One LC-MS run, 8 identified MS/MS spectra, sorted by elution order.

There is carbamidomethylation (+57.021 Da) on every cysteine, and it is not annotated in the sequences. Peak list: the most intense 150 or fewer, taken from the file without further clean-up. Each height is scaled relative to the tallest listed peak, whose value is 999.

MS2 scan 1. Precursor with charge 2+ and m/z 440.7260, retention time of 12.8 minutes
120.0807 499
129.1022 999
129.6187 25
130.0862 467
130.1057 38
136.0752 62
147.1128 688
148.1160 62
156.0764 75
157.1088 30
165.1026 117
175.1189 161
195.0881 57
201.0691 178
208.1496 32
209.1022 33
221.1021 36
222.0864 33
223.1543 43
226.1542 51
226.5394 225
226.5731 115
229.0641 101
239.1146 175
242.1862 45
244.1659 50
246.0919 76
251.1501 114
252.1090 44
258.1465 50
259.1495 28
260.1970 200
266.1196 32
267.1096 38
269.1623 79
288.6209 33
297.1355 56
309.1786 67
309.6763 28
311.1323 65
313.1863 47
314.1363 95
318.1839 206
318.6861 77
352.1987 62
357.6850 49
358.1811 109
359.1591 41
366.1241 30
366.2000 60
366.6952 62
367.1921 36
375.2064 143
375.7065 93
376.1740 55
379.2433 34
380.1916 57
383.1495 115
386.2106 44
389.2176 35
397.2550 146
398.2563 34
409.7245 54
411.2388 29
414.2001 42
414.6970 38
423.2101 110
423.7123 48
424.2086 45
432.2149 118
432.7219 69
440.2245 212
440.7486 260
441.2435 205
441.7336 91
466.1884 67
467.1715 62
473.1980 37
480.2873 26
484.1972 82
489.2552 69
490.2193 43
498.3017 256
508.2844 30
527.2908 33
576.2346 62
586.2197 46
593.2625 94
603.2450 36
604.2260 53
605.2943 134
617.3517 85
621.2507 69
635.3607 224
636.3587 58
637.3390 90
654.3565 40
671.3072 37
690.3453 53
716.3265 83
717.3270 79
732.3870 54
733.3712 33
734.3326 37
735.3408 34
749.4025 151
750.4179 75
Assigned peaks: 147.1128 is y1, 260.1970 is y2, 397.2550 is y3, 498.3017 is y4, 635.3607 is y5, 318.1839 is y5^2+, 749.4025 is y6, 375.2064 is y6^2+, 246.0919 is b2, 383.1495 is b3, 484.1972 is b4, 621.2507 is b5, 311.1323 is b5^2+, 734.3326 is b6, 129.1022 is y1-H2O, 130.0862 is y1-NH3, 242.1862 is y2-H2O, 379.2433 is y3-H2O, 480.2873 is y4-H2O, 617.3517 is y5-H2O, 309.1786 is y5-H2O^2+, 366.2000 is y6-H2O^2+, 366.6952 is y6-NH3^2+, 229.0641 is b2-NH3, 366.1241 is b3-NH3, 466.1884 is b4-H2O, 467.1715 is b4-NH3, 603.2450 is b5-H2O, 604.2260 is b5-NH3, 716.3265 is b6-H2O, 359.1591 is b6-NH3^2+, 593.2625 is a5, 432.2149 is parent-NH3^2+, 221.1021 is internal HT-H2O, 223.1543 is internal HL-CO, 239.1146 is internal HT, 251.1501 is internal HL, 252.1090 is internal NH, 352.1987 is internal THL, 376.1740 is internal HTH, 489.2552 is internal HTHL, 130.1057 is y1-H2O isotope, 148.1160 is y1 isotope, 318.6861 is y5^2+ isotope, 375.7065 is y6^2+ isotope, 398.2563 is y3 isotope, 636.3587 is y5 isotope, 717.3270 is b6-H2O isotope, 735.3408 is b6 isotope
Proposed sequence: MNHTHLK (99%)
Mods: none | Calculated monoisotopic mass: 879.4385 Da | Mass error: -1.2 ppm

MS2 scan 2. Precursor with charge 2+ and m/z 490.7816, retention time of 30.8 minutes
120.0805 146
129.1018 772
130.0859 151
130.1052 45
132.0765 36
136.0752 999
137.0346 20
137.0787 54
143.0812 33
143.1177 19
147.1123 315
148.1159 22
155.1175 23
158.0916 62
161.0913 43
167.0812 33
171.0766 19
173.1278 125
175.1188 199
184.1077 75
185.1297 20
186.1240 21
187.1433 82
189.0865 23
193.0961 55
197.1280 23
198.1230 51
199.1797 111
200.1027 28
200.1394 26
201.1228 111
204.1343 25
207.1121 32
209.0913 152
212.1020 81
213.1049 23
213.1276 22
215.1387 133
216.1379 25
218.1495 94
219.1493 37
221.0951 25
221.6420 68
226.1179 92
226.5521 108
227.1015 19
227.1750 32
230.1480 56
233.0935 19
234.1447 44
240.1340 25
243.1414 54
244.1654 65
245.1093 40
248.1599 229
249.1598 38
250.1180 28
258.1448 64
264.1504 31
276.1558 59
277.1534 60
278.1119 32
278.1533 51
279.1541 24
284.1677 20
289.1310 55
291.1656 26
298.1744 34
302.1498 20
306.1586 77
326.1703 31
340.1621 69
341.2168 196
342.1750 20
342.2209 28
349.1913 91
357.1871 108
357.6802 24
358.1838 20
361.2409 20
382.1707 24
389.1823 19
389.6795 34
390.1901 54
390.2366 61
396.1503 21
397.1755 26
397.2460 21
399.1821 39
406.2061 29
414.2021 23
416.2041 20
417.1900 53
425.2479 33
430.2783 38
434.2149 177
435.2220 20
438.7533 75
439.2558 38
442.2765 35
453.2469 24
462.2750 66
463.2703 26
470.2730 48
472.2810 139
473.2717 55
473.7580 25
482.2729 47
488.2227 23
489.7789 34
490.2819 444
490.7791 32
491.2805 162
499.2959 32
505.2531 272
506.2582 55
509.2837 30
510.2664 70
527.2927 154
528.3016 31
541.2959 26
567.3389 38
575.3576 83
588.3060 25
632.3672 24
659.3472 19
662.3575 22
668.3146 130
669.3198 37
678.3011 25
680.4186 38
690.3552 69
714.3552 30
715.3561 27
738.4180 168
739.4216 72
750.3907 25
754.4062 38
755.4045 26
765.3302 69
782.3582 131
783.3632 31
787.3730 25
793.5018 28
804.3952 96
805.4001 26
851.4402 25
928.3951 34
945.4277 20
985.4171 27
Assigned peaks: 147.1123 is y1, 218.1495 is y2, 349.1913 is y3, 462.2750 is y4, 575.3576 is y5, 738.4180 is y6, 243.1414 is b2, 406.2061 is b3, 632.3672 is b5, 129.1018 is y1-H2O, 130.0859 is y1-NH3, 200.1394 is y2-H2O, 201.1228 is y2-NH3, 425.2479 is y7-NH3^2+, 226.1179 is b2-NH3, 389.1823 is b3-NH3, 482.2729 is parent-NH3^2+, 490.7791 is parent^2+, 390.2366 is internal YLL, 136.0752 is immonium Y, 130.1052 is y1-H2O isotope, 137.0787 is immonium Y isotope, 148.1159 is y1 isotope, 739.4216 is y6 isotope
Proposed sequence: NKYLLMAK (99%)
Mods: none | Calculated monoisotopic mass: 979.5525 Da | Mass error: -3.9 ppm
Probable co-eluting peptide: KGGNIGYNYAQMR, charge 3, m/z 491.24; its peaks: 175.1188 is y1, 186.1240 is b2, 306.1586 is y2, 357.1871 is b4, 434.2149 is y3, 470.2730 is b5, 505.2531 is y4, 527.2927 is b6, 668.3146 is y5, 690.3552 is b7, 782.3582 is y6, 804.3952 is b8, 945.4277 is y7

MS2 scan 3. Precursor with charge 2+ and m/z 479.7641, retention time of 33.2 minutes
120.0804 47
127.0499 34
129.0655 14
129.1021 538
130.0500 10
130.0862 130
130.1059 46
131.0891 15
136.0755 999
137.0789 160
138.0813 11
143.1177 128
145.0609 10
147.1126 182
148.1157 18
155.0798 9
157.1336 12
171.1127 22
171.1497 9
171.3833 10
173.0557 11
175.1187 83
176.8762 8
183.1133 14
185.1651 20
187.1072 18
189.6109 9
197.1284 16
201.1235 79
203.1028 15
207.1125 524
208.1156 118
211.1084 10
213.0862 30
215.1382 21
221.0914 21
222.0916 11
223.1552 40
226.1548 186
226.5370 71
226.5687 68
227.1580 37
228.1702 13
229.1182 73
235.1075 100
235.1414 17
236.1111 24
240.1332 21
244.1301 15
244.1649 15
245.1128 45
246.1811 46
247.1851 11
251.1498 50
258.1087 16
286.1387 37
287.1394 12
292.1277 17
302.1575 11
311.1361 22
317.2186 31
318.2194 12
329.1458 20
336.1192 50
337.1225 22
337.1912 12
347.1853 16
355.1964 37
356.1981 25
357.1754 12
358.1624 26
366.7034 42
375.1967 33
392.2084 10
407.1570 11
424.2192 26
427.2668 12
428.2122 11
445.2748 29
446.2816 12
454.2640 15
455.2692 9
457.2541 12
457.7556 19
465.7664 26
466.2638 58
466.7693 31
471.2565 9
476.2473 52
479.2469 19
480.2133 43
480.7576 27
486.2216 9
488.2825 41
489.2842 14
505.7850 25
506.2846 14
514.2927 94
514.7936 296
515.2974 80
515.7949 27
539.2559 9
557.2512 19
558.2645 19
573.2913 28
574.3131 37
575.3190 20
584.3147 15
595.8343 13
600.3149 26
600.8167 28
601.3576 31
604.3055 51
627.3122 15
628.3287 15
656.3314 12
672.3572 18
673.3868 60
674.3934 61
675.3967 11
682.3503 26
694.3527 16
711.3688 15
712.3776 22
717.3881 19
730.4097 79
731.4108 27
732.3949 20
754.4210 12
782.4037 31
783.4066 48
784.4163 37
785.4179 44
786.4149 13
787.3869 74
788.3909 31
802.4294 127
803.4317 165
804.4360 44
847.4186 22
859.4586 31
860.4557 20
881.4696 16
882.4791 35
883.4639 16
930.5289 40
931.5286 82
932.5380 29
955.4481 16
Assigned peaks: 175.1187 is y1, 375.1967 is y3, 488.2825 is y4, 601.3576 is y5, 730.4097 is y6, 859.4586 is y7, 229.1182 is b2, 358.1624 is b3, 211.1084 is b2-H2O, 201.1235 is a2, 471.2565 is parent-NH3^2+, 489.2842 is y4 isotope, 731.4108 is y6 isotope, 860.4557 is y7 isotope
Proposed sequence: VEEIIAER (90%)
Mods: none | Calculated monoisotopic mass: 957.5131 Da | Mass error: +0.6 ppm

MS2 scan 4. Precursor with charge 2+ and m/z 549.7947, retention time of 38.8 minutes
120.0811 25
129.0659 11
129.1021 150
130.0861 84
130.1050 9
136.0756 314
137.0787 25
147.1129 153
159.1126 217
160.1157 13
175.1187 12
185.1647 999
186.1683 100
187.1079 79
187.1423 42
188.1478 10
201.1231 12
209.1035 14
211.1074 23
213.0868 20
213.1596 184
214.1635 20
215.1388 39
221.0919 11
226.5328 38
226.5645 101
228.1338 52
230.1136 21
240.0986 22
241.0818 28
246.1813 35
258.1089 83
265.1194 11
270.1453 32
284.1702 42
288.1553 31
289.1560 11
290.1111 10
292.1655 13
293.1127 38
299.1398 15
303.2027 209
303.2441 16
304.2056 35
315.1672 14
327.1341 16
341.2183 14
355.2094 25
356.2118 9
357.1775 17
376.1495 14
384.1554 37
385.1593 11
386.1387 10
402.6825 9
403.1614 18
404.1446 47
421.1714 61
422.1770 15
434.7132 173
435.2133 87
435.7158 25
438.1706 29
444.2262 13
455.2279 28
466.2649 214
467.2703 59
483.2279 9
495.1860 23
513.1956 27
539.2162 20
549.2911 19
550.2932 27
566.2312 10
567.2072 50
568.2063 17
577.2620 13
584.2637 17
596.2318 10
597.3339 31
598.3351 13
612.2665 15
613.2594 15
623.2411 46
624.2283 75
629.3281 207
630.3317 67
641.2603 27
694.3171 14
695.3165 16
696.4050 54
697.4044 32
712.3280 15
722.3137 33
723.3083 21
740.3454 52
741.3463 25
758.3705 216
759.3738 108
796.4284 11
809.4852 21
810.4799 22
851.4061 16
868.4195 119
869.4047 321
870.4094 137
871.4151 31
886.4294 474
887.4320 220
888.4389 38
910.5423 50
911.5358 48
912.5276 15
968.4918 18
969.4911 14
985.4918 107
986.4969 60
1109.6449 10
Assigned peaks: 147.1129 is y1, 246.1813 is y2, 303.2027 is y3, 466.2649 is y4, 629.3281 is y5, 315.1672 is y5^2+, 758.3705 is y6, 886.4294 is y7, 985.4918 is y8, 213.1596 is b2, 341.2183 is b3, 129.1021 is y1-H2O, 130.0861 is y1-NH3, 868.4195 is y7-H2O, 869.4047 is y7-NH3, 434.7132 is y7-H2O^2+, 185.1647 is a2, 221.0919 is internal YG, 228.1338 is internal VQ, 230.1136 is internal QE-CO, 240.0986 is internal QE-H2O, 258.1089 is internal QE, 265.1194 is internal EY-CO, 293.1127 is internal EY, 299.1398 is internal YY-CO, 327.1341 is internal YY, 357.1775 is internal VQE, 384.1554 is internal YYG, 403.1614 is internal QEY-H2O, 421.1714 is internal QEY, 513.1956 is internal EYYG, 136.0756 is immonium Y, 130.1050 is y1-H2O isotope, 137.0787 is immonium Y isotope, 186.1683 is a2 isotope, 214.1635 is b2 isotope, 304.2056 is y3 isotope, 385.1593 is internal YYG isotope, 422.1770 is internal QEY isotope, 435.2133 is y7-H2O^2+ isotope, 435.7158 is y7-H2O^2+ 2nd isotope, 467.2703 is y4 isotope, 630.3317 is y5 isotope, 759.3738 is y6 isotope, 870.4094 is y7-NH3 isotope, 871.4151 is y7-NH3 2nd isotope, 887.4320 is y7 isotope, 888.4389 is y7 2nd isotope, 986.4969 is y8 isotope
Proposed sequence: LVQEYYGVK (99%)
Mods: none | Calculated monoisotopic mass: 1097.5757 Da | Mass error: -0.8 ppm

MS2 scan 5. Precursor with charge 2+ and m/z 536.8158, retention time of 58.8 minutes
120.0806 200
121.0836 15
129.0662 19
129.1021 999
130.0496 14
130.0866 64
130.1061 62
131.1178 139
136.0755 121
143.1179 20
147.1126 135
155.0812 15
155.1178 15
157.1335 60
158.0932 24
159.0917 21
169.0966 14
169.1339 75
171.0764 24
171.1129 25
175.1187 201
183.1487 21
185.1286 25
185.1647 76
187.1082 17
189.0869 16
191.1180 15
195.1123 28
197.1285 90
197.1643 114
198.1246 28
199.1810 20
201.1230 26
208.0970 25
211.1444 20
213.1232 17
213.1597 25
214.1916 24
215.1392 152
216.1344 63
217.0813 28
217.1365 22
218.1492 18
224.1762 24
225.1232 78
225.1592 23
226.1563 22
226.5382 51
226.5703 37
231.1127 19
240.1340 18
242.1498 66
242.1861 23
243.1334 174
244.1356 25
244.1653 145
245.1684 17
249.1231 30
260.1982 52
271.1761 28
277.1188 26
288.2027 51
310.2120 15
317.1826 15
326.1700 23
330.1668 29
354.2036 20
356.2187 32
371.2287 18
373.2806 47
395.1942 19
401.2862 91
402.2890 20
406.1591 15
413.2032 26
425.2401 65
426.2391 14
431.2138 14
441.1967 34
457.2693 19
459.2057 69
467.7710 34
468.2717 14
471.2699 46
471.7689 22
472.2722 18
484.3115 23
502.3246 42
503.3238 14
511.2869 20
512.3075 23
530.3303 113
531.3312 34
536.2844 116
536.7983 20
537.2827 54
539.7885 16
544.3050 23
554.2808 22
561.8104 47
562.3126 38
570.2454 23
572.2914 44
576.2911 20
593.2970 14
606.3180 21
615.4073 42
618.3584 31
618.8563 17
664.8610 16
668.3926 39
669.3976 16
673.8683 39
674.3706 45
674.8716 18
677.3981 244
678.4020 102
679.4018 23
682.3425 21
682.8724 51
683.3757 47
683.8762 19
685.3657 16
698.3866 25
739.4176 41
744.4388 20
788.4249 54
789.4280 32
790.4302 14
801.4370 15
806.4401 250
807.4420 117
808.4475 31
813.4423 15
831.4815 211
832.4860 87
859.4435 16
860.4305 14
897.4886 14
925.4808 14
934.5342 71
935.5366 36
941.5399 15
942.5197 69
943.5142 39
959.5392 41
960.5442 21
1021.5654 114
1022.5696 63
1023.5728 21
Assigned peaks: 147.1126 is y1, 260.1982 is y2, 373.2806 is y3, 502.3246 is y4, 615.4073 is y5, 831.4815 is y7, 959.5392 is y8, 242.1498 is b2, 813.4423 is b7, 129.1021 is y1-H2O, 130.0866 is y1-NH3, 484.3115 is y4-H2O, 942.5197 is y8-NH3, 471.2699 is y8-H2O^2+, 225.1232 is b2-NH3, 441.1967 is b4-NH3, 554.2808 is b5-NH3, 682.3425 is b6-H2O, 130.1061 is y1-H2O isotope, 471.7689 is y8-H2O^2+ isotope, 472.2722 is y8-H2O^2+ 2nd isotope, 503.3238 is y4 isotope, 832.4860 is y7 isotope, 960.5442 is y8 isotope
Proposed sequence: IQSEIELLK (99%)
Mods: none | Calculated monoisotopic mass: 1071.6176 Da | Mass error: -0.5 ppm
Probable co-eluting peptide: KIELTSKEFEILR, charge 3, m/z 535.98; its peaks: 175.1187 is y1, 242.1861 is b2, 288.2027 is y2, 371.2287 is b3, 401.2862 is y3, 530.3303 is y4, 677.3981 is y5, 806.4401 is y6, 934.5342 is y7, 1021.5654 is y8

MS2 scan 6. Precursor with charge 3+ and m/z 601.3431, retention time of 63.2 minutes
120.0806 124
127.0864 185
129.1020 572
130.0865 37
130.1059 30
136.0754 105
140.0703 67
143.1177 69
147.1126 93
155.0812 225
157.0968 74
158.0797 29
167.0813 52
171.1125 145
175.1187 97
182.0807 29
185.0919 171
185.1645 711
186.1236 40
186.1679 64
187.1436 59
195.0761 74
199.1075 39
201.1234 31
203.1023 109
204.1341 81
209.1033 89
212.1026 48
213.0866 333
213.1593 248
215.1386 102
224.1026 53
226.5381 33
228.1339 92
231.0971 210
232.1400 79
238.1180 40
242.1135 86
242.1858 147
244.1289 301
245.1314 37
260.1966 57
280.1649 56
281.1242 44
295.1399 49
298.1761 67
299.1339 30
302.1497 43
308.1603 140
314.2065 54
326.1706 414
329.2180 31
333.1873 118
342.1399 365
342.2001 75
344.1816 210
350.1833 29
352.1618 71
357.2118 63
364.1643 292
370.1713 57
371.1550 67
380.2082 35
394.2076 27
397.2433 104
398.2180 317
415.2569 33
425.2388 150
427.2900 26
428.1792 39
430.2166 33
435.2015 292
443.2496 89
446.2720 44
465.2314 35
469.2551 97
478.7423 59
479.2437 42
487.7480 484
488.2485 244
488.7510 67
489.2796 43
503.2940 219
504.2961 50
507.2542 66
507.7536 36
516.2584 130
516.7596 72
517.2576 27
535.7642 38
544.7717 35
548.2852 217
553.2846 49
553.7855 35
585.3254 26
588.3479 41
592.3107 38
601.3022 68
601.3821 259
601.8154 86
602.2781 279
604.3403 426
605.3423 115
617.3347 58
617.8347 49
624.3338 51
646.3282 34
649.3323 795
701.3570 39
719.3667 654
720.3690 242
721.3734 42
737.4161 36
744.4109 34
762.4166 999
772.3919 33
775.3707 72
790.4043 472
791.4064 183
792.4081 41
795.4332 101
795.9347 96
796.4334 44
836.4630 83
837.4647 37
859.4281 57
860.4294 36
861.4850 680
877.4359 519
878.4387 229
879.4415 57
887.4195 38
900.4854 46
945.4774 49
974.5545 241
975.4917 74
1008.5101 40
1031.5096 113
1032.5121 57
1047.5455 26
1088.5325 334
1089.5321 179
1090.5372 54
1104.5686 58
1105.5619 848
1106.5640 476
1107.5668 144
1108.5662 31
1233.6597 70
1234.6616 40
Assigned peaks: 175.1187 is y1, 489.2796 is y4, 588.3479 is y5, 836.4630 is y7, 1008.5101 is y9, 1105.5619 is y10, 553.2846 is y10^2+, 1233.6597 is y11, 617.3347 is y11^2+, 795.4332 is y15^2+, 213.1593 is b2, 357.2118 is b4, 1088.5325 is y10-NH3, 544.7717 is y10-NH3^2+, 185.1645 is a2, 329.2180 is a4, 120.0806 is immonium F, 186.1679 is a2 isotope, 553.7855 is y10^2+ isotope, 617.8347 is y11^2+ isotope, 795.9347 is y15^2+ isotope, 796.4334 is y15^2+ 2nd isotope, 837.4647 is y7 isotope, 1089.5321 is y10-NH3 isotope, 1090.5372 is y10-NH3 2nd isotope, 1106.5640 is y10 isotope, 1107.5668 is y10 2nd isotope, 1108.5662 is y10 3rd isotope, 1234.6616 is y11 isotope
Proposed sequence: VISGVLKPGDTFVNVTR (99%)
Mods: none | Calculated monoisotopic mass: 1801.0098 Da | Mass error: -1.3 ppm

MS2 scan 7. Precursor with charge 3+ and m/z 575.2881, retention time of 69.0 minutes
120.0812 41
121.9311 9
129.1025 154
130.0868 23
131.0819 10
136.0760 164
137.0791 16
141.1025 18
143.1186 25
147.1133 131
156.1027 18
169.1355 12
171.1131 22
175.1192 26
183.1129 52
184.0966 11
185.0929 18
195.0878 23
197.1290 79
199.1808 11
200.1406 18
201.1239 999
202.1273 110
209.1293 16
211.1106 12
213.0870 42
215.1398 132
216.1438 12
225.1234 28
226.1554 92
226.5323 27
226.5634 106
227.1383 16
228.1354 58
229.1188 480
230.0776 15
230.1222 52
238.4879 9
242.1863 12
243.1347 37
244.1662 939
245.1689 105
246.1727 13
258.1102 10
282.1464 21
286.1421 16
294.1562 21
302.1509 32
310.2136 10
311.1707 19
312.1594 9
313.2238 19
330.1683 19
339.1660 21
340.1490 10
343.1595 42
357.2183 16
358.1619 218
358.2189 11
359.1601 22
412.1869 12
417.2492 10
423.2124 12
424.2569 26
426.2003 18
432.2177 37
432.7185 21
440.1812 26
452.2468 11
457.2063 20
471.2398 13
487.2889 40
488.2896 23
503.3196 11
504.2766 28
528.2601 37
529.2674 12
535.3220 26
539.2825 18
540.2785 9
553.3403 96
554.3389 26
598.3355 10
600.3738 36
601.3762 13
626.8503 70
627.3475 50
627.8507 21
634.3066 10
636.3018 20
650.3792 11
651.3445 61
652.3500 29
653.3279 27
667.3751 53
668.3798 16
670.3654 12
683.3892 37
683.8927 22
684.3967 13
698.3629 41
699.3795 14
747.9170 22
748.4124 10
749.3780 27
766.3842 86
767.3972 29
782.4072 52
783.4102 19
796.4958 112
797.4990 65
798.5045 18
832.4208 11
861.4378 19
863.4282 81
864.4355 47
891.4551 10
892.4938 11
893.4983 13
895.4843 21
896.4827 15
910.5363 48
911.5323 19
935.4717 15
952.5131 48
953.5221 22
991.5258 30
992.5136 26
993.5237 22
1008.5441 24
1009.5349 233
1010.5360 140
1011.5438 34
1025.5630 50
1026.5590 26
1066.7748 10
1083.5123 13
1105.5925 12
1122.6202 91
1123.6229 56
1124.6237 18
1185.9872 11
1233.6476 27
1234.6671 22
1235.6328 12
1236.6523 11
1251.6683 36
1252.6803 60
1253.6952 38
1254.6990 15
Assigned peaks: 175.1192 is y1, 417.2492 is y3, 209.1293 is y3^2+, 504.2766 is y4, 651.3445 is y5, 863.4282 is y7, 432.2177 is y7^2+, 1083.5123 is y9, 195.0878 is b2, 294.1562 is b3, 528.2601 is b5, 698.3629 is b7, 423.2124 is y7-H2O^2+, 670.3654 is a7, 120.0812 is immonium F, 136.0760 is immonium Y, 137.0791 is immonium Y isotope, 432.7185 is y7^2+ isotope, 529.2674 is b5 isotope, 652.3500 is y5 isotope, 864.4355 is y7 isotope
Proposed sequence: GHVYAIGYPDFSIER (90%)
Mods: none | Calculated monoisotopic mass: 1722.8366 Da | Mass error: +3.4 ppm

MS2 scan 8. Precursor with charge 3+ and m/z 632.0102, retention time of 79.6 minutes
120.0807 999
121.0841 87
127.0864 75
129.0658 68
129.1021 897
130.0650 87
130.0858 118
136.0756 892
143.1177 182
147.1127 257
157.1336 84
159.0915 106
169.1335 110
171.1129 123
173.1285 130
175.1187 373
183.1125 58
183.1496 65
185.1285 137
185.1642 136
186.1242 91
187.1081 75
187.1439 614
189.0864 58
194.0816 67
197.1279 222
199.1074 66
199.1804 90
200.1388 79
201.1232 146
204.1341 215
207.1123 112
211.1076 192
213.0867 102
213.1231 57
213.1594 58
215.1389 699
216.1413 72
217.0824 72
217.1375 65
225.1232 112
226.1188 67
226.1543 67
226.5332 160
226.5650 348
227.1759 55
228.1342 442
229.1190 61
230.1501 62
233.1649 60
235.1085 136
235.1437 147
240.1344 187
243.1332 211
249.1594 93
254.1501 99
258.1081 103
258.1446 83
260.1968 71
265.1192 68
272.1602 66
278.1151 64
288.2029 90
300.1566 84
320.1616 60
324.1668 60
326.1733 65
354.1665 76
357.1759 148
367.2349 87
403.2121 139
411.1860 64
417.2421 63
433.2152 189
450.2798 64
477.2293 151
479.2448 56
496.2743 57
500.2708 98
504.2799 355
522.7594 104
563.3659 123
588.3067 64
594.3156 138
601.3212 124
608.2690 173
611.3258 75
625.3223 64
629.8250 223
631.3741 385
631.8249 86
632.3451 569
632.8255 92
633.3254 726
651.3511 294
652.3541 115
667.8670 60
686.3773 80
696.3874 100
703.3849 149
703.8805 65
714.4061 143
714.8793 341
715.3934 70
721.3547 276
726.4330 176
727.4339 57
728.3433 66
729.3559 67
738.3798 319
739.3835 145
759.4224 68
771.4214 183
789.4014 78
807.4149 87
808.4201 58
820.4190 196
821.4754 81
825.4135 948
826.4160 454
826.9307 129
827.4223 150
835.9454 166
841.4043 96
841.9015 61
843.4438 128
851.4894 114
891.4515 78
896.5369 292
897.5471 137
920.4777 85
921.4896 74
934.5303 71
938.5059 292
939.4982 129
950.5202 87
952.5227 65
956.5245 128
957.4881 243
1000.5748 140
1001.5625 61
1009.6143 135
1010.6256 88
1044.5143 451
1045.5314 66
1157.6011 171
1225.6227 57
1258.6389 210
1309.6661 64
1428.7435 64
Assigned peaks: 175.1187 is y1, 417.2421 is y3, 504.2799 is y4, 651.3511 is y5, 326.1733 is y5^2+, 738.3798 is y6, 825.4135 is y7, 938.5059 is y8, 1309.6661 is y11, 243.1332 is b2, 714.4061 is b6, 843.4438 is b7, 956.5245 is b8, 721.3547 is y6-NH3, 807.4149 is y7-H2O, 920.4777 is y8-H2O, 225.1232 is b2-H2O, 696.3874 is b6-H2O, 215.1389 is a2, 500.2708 is internal KEEL, 120.0807 is immonium F, 121.0841 is immonium F isotope, 216.1413 is a2 isotope, 652.3541 is y5 isotope, 739.3835 is y6 isotope, 808.4201 is y7-H2O isotope, 826.4160 is y7 isotope, 827.4223 is y7 2nd isotope
Proposed sequence: EILTKEELISSFSLER (99%)
Mods: none | Calculated monoisotopic mass: 1893.0095 Da | Mass error: -0.4 ppm

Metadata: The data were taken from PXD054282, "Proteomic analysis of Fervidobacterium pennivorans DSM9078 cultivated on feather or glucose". This sample is of Fervidobacterium pennivorans DSM 9078 origin. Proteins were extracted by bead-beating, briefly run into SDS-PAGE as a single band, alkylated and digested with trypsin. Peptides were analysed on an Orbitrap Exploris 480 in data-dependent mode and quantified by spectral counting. Sample details: strain: DSM 9078; genome: CP003260. enzyme=trypsin. The instrument used was Orbitrap Exploris 480.